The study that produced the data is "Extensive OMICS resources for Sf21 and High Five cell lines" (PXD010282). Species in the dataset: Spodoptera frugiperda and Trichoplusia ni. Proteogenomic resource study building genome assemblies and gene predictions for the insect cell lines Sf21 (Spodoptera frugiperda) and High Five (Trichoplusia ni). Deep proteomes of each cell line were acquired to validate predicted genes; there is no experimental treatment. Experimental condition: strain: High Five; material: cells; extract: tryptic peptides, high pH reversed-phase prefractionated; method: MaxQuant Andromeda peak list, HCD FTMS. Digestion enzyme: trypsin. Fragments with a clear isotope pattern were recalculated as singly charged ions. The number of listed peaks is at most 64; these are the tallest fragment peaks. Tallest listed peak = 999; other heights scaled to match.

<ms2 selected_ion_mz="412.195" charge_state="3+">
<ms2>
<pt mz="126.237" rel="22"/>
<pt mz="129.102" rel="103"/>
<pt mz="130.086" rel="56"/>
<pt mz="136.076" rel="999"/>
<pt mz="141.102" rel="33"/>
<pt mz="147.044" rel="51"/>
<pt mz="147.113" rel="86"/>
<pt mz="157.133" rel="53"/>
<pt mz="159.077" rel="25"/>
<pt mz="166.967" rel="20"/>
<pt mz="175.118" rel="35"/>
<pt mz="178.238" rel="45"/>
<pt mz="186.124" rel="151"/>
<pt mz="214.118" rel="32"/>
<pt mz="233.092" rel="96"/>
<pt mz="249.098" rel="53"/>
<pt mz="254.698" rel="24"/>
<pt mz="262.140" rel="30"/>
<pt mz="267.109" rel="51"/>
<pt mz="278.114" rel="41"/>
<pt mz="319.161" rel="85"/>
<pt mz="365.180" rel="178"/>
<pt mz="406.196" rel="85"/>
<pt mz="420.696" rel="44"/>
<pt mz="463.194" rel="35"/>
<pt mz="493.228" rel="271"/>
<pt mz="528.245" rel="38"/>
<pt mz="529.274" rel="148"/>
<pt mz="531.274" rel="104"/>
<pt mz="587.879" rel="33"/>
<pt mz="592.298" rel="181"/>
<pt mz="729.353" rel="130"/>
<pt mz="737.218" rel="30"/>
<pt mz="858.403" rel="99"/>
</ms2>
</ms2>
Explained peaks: 136.076 = immonium Y; 493.228 = y5; 592.298 = y6; 365.180 = y7^2+; 186.124 = internal NV-CO; 729.353 = y7; 129.102 = y1-H2O; 858.403 = y8; 147.113 = y1; 319.161 = y3; 406.196 = y4; 130.086 = y1-NH3; 249.098 = internal EH-H2O; 267.109 = internal EH; 420.696 = y8-H2O^2+; 278.114 = b2; 214.118 = internal NV; 262.140 = y2
Peptide: YNVEHVSSGDK [very strong, 99%]
Monoisotopic mass: 1233.5626 Da; Cleavages seen: 9 of 10; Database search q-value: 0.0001; From protein: GTP:AMP phosphotransferase, mitochondrial (LOC113492761, A0A7E5VD64); Protein's organism: Trichoplusia ni; Measured neutral mass: 1233.563 Da